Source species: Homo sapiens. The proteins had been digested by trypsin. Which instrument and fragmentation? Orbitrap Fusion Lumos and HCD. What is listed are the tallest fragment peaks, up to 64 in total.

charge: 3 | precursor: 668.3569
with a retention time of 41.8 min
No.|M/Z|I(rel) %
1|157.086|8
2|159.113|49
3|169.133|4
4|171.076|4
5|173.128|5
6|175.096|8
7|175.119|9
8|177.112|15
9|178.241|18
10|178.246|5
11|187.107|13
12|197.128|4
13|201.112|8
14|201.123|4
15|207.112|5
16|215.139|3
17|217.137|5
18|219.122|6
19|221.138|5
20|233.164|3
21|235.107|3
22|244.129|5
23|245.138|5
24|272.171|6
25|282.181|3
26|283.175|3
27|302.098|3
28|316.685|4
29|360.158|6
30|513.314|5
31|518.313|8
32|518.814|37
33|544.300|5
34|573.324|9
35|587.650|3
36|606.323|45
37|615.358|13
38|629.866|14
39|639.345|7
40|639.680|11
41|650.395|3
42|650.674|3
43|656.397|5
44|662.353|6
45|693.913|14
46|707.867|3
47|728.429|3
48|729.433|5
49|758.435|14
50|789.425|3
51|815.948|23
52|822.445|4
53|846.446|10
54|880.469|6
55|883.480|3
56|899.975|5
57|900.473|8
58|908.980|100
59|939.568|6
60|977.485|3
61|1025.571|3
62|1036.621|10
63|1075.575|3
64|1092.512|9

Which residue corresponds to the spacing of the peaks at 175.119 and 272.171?
Gap: 97.052 | Match: proline (P) | Residue mass: 97.053

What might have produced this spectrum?
1) SVGEDEKLASLLEGRFPR (secure, 99%)

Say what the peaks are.
159.113 a2 | 173.128 int. SL-CO | 175.119 y1 | 187.107 b2 | 201.123 int. SL | 244.129 b3 | 272.171 y2 | 302.098 int. GED | 316.685 y5^2 | 573.324 y10^2 | 606.323 y16^3 | 629.866 y11^2 | 639.345 y17^3 | 639.680 y17^3 iso1 | 662.353 parent-H2O^3 | 693.913 y12^2 | 758.435 y13^2 | 815.948 y14^2 | 880.469 y15^2 | 899.975 y16-H2O^2 | 900.473 y16-NH3^2 | 908.980 y16^2